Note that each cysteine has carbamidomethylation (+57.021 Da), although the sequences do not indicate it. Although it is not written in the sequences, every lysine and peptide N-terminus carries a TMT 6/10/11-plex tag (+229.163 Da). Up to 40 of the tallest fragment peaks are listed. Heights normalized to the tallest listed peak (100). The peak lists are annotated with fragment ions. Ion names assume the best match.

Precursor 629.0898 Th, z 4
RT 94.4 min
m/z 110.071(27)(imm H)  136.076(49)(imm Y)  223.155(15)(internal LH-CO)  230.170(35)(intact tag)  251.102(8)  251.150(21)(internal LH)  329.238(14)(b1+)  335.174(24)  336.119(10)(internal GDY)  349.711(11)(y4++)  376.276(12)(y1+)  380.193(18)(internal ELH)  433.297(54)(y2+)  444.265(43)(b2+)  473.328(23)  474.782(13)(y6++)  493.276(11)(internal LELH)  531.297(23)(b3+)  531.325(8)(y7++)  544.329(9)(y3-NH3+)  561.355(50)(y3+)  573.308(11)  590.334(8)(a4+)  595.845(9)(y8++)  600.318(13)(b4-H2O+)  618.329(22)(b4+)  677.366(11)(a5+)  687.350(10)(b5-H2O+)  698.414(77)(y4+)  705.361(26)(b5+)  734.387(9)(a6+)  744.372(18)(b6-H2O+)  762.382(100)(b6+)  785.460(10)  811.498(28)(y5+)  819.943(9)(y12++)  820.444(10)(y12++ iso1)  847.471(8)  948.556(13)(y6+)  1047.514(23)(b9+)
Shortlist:
1. VDSSSGLGDYLELHIHQGK (confidence 99%)
Formula: C105[13C]8H179N27[15N]2O35
Theoretical neutral mass: 2512.3327 Da
Intensity explained: 91%
Bonds covered: 16 of 18
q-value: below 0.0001
Protein match: Neurexin-1 (Nrxn1, Q9CS84)
Protein positions: 1175-1193
Measured neutral mass: 2512.330 Da
Residues whose order the peaks leave open: G8-D9, Y10-L11

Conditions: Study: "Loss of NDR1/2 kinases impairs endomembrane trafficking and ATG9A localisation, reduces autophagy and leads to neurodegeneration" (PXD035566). organism=Mus musculus. Hippocampus lysis, trypsin digestion, TMT 10-plex labelling, pooling, C18 cleanup, sequential TiO2/Fe-NTA phosphoenrichment (flow-through for total proteome), high-pH reversed-phase fractionation; DDA on Orbitrap Eclipse with HCD MS2 or SPS MS3. The sample: strain: C57BL/6J background; material: hippocampus; time: postnatal day 20; extract: total proteome (phospho-enrichment flow-through), high-pH reversed-phase fraction; tmt mix: 5 control and 5 Ndr1/2 double knockout hippocampi; fraction: high-pH fraction 4. Proteolytic enzyme: trypsin. Instrument: Orbitrap Eclipse, HCD.